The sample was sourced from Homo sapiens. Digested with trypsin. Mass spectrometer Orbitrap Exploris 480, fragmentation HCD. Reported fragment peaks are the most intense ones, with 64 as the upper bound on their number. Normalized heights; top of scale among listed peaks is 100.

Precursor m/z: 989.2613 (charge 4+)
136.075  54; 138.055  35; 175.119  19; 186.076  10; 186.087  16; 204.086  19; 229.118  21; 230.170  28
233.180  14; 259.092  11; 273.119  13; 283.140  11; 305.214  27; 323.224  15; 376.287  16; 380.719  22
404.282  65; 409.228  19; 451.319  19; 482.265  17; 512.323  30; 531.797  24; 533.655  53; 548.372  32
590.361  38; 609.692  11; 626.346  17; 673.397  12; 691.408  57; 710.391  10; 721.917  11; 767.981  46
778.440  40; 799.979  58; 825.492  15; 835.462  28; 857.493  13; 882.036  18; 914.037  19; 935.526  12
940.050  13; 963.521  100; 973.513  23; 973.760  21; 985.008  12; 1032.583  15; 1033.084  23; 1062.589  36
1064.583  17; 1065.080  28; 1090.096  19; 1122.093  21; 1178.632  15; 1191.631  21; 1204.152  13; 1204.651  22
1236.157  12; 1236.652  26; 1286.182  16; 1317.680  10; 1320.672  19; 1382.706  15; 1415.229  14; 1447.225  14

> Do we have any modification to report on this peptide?
Yes, namely a TMTpro tag on the N-terminus, deamidation on N18, oxidation on M23, a TMTpro tag on K24 and a TMTpro tag on K26.

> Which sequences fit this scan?
[+304.2071]-VWTSGQVEEYDLDADDIN[+0.9840]SRVEM[+15.9949]K[+304.2071]PK[+304.2071]
Certainty: high
Other contenders: n/a

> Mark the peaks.
| m/z | ion |
|---|---|
| 136.075 | immonium Y |
| 186.087 | internal-GQ |
| 229.118 | internal-VE |
| 259.092 | internal-EE |
| 273.119 | internal-SGQ |
| 305.214 | intact tag |
| 376.287 | a1 |
| 404.282 | b1 |
| 451.319 | y1 |
| 533.655 | y8(3+) |
| 548.372 | y2 |
| 590.361 | b2 |
| 609.692 | y10(3+) |
| 673.397 | b3-H2O |
| 691.408 | b3 |
| 767.981 | y8-CH4SO(2+) |
| 778.440 | b4 |
| 799.979 | y8(2+) |
| 825.492 | y9-CH4SO(2+) |
| 835.462 | b5 |
| 857.493 | y9(2+) |
| 882.036 | y10-CH4SO(2+) |
| 914.037 | y10(2+) |
| 935.526 | a6 |
| 963.521 | b6 |
| 985.008 | precursor-NH3(4+) |
| 1032.583 | y13-CH4SO(2+) |
| 1033.084 | y13-CH4SO(2+) 13C |
| 1062.589 | b7 |
| 1064.583 | y13(2+) |
| 1065.080 | y13(2+) 13C |
| 1090.096 | y14-CH4SO(2+) |
| 1122.093 | y14(2+) |
| 1178.632 | y15(2+) |
| 1191.631 | b8 |
| 1204.152 | y16-CH4SO(2+) |
| 1204.651 | y16-CH4SO(2+) 13C |
| 1236.157 | y16(2+) |
| 1236.652 | y16(2+) 13C |
| 1317.680 | y17(2+) |
| 1320.672 | b9 |